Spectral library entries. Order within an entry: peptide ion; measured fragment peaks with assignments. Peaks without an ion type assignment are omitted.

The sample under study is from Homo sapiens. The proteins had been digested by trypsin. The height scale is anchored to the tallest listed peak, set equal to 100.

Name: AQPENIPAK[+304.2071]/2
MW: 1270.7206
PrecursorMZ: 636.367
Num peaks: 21
183.076 5 b2-NH3
199.107 9 int. PE-CO
200.102 5 b2
200.138 5 int. NI-CO
226.081 1 int. EN-H2O
227.102 25 int. PE
228.134 1 int. NI
244.092 3 int. EN
305.213 2 tag ion
323.135 1 int. PEN-H2O
341.144 62 int. PEN
451.319 27 y1
454.228 11 int. PENI
522.356 9 y2
523.213 1 b5-NH3
601.398 1 y3-H2O
619.408 100 y3
732.492 4 y4
846.535 1 y5
847.536 2 y5 isotope
1072.630 2 y7
How sure: 99%